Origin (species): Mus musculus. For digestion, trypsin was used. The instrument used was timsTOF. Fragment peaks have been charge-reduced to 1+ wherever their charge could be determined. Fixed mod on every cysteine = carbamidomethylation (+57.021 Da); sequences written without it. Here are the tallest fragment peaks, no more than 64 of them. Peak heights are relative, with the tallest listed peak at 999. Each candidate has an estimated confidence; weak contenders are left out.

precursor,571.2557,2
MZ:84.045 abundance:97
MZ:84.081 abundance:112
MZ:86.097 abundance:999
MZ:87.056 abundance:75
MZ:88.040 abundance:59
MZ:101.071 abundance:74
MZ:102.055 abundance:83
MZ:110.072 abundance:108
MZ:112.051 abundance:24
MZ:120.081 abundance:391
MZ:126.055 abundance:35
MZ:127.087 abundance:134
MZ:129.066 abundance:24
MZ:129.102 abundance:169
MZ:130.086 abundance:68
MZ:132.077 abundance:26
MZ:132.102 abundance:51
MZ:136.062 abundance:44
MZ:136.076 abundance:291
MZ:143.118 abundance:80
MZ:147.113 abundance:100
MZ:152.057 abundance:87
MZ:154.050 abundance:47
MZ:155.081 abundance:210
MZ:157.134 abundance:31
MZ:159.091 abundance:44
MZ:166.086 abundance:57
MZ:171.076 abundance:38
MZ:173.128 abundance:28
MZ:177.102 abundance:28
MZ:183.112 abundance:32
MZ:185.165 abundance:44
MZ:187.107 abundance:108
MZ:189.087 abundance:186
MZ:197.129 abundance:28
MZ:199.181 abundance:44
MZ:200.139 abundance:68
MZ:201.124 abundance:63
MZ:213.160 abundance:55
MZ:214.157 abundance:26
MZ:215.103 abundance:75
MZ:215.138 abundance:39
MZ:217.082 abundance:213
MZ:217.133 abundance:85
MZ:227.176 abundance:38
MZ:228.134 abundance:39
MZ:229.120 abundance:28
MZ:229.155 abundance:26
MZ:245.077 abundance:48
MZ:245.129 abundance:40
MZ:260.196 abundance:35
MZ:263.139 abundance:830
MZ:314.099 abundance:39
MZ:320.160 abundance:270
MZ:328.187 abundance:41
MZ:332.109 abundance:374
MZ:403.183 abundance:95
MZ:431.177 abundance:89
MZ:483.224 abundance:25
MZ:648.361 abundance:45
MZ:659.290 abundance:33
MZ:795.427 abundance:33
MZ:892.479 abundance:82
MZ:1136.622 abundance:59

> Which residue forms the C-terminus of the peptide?
Phenylalanine [F].

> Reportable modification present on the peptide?
No.

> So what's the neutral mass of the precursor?
Subtract 1.00728 from the m/z and multiply the result by 2: 1140.497 Da.

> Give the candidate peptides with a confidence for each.
SEDVLDYGPF
Posterior probability: 0.99

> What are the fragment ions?
84.045 = E-H2O immonium, 86.097 = L/I immonium, 88.040 = D immonium, 102.055 = E immonium, 120.081 = F immonium, 127.087 = internal-GP-CO, 136.076 = Y immonium, 155.081 = internal-GP, 166.086 = y1, 185.165 = internal-VL-CO, 187.107 = internal-DV-CO, 189.087 = a2, 201.124 = internal-LD-CO, 213.160 = internal-VL, 215.103 = internal-DV, 217.082 = b2, 229.120 = internal-LD, 245.077 = internal-ED, 245.129 = y2-H2O, 263.139 = y2, 314.099 = b3-H2O, 320.160 = y3, 328.187 = internal-DVL, 332.109 = b3, 403.183 = a4, 431.177 = b4, 483.224 = y4, 659.290 = b6

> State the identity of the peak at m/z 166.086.
The peak at m/z 166.086 is assigned to y1, which represents the last residue (F), charge 1+.

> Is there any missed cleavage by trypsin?
Missed cleavages: none.

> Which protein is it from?
Dolichyl-diphosphooligosaccharide--protein glycosyltransferase subunit 1 (Rpn1, Q91YQ5), residues 195 to 204.